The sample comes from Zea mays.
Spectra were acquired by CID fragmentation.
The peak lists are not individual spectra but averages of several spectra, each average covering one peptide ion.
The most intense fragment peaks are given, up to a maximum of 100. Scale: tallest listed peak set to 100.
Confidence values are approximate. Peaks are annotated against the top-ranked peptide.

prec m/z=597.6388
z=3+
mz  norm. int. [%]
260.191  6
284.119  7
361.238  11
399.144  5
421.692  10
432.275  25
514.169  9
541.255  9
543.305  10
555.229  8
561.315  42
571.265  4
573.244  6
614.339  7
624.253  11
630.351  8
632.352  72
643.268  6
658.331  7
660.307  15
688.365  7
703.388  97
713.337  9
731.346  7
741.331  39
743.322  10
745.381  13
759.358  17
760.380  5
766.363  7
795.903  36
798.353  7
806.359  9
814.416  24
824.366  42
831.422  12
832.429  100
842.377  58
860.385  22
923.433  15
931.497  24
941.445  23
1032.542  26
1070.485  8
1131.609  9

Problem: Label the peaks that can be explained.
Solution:
ion	m/z
y8	832.429
y7	703.388
y6	632.352
b8-H2O	842.377
y5	561.315
b7-H2O	741.331
y15^2+	795.903
y10	1032.542
y4	432.275
y9	931.497
y8-H2O	814.416
b9-H2O	941.445
b8	860.385
y14^2+	745.381
y16^2+	831.422
y3	361.238
b8-H2O^2+	421.692
y5-H2O	543.305
y11	1131.609
b5-H2O	514.169
b10-H2O	1070.485
y12^2+	630.351
b3-H2O	284.119
y6-H2O	614.339
y2	260.191
b4-H2O	399.144
b11-H2O^2+	571.265

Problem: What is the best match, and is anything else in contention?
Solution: EATDDKVTVEAAEATLK
Estimated confidence: secure, 99%
Alternative assignments: n/a